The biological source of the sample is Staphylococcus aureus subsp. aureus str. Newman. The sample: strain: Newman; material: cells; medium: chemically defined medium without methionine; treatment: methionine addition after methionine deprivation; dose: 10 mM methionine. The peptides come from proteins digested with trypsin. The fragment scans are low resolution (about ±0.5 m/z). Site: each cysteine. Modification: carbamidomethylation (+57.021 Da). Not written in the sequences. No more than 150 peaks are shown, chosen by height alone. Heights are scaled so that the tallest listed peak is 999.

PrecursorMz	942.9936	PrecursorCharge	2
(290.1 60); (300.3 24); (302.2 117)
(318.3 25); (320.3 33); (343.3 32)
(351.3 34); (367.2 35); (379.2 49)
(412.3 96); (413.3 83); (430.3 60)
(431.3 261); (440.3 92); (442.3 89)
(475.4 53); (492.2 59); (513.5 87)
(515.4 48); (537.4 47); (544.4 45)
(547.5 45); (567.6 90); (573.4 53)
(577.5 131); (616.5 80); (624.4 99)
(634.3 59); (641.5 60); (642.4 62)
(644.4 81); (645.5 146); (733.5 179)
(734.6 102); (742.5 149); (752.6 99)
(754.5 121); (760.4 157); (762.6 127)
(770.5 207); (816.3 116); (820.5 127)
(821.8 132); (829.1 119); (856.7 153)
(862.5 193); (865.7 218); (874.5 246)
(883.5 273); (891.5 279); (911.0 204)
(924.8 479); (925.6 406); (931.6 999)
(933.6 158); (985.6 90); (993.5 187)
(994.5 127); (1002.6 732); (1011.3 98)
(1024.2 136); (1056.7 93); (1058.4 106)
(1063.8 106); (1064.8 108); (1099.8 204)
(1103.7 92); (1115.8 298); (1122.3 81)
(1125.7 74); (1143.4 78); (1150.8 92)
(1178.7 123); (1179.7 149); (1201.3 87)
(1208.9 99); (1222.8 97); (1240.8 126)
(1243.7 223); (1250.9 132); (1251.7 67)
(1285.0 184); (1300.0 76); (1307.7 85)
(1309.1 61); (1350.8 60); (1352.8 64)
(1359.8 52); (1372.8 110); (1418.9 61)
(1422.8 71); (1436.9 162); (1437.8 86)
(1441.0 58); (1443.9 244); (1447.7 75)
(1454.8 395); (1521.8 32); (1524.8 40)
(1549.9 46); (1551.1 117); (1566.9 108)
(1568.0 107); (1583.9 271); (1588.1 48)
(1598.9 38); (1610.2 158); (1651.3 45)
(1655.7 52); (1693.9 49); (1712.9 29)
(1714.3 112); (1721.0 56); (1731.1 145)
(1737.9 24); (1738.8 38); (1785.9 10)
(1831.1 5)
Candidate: AASIVAEQIAGNDTIEFK(+8.01)
Match probability: 0.99
Theoretical neutral mass: 1883.9720 Da
Error: +0.3 ppm
Intensity explained: 38%
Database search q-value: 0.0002
Source protein: Coenzyme A disulfide reductase (cdr, A6QFI1)
Residues: 301-318
Protein's organism: Staphylococcus aureus
Assigned peaks: 302.2 -> y2, 431.3 -> y3, 544.4 -> y4, 645.5 -> y5, 760.4 -> y6, 874.5 -> y7, 931.6 -> y8, 1002.6 -> y9, 1243.7 -> y11, 1372.8 -> y12, 1443.9 -> y13, 343.3 -> b4, 442.3 -> b5, 642.4 -> b7, 770.5 -> b8, 883.5 -> b9, 1125.7 -> b12, 1240.8 -> b13, 1454.8 -> b15, 1583.9 -> b16, 1731.1 -> b17, 1524.8 -> y14-H2O, 624.4 -> b7-H2O, 993.5 -> b11-H2O, 1712.9 -> b17-H2O, 742.5 -> a8, 994.5 -> b11-H2O iso1